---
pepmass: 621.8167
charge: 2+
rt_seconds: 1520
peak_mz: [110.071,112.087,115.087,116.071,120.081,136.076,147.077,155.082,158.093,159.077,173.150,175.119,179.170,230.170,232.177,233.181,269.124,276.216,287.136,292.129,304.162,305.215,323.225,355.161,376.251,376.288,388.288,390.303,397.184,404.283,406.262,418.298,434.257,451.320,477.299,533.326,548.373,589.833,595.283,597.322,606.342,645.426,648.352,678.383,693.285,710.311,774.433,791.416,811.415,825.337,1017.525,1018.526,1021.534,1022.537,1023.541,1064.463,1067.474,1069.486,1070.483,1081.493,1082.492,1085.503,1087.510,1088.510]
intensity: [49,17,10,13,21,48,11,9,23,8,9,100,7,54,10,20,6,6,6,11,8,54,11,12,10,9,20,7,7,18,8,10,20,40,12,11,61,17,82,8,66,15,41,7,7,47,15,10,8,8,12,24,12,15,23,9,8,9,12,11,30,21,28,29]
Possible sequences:
1. [TMTpro]-LDDYQER - confident
Molecular formula: C47[13C]7H84N12[15N]2O19
Calculated monoisotopic mass: 1241.6213 Da
Precursor mass error: -1.9 ppm
Matched intensity: 36%
Bond coverage: 6 of 6
Measured neutral mass: 1241.619 Da
Ion assignments:
ion	m/z
R-NH3 immonium	112.09
Y immonium	136.08
y1-NH3	158.09
y1	175.12
y2-NH3	287.14
y2	304.16
tag ion	305.22
a1	390.30
b1	418.30
b2	533.33
y4	595.28
b3	648.35
y5-NH3	693.29
y5	710.31
b4	811.42
y6	825.34

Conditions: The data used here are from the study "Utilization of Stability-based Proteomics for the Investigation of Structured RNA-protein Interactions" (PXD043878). Species: Homo sapiens. The sample: strain: LNCaP; material: nuclear lysate. Enzyme: trypsin. Peptides were fragmented with HCD and the spectra were recorded on Orbitrap Exploris 480.